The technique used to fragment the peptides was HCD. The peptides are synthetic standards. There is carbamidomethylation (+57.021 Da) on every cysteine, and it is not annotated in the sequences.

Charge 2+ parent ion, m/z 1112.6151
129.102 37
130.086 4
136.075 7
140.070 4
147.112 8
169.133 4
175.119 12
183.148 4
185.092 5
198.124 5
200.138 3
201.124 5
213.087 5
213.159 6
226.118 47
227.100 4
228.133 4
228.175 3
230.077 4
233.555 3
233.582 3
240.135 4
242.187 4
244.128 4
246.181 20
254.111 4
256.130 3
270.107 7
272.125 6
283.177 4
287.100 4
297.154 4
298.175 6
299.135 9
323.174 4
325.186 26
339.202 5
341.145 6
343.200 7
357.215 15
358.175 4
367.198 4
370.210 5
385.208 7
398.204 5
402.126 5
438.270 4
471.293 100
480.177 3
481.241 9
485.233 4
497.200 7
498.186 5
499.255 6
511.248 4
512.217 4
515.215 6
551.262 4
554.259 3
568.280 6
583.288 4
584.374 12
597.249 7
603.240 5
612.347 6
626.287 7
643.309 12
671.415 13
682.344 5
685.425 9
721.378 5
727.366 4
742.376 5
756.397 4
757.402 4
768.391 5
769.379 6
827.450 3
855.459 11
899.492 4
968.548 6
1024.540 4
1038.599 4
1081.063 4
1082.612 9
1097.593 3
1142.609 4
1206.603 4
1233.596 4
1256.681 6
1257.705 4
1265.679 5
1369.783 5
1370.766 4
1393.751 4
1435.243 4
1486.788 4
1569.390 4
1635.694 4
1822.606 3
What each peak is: [(129.102, "y(1)-H2O"), (130.086, "y(1)-NH3"), (147.112, "y(1)"), (242.187, "b(2)"), (246.181, "y(2)"), (272.125, "int SSP"), (287.100, "int DNG"), (299.135, "int PSN"), (325.186, "int PQV"), (339.202, "b(3)-H2O"), (357.215, "b(3)"), (358.175, "int KDN"), (385.208, "int GDLV"), (398.204, "int PSNV"), (402.126, "int DNGD"), (438.270, "int LPQV"), (471.293, "y(4)"), (499.255, "int PSNVT"), (511.248, "b(5)-NH3"), (584.374, "y(5)"), (626.287, "b(6)-NH3"), (643.309, "b(6)"), (685.425, "y(6)"), (756.397, "b(7)"), (855.459, "b(8)"), (968.548, "b(9)"), (1082.612, "y(10)"), (1142.609, "b(11)"), (1256.681, "y(12)"), (1369.783, "y(13)")]
Top candidate: IKDNGDLVLSSPSNVTLPQVK
Probability correct: 0.99
Other contenders: none close
Mass error: +2.1 ppm
Matched intensity: 49%
Backbone bonds with an ion: 12 of 20
Precursor neutral mass: 2223.216 Da
Order taken from the database: I1-K2, N4-D6, P12-V15, P18-Q19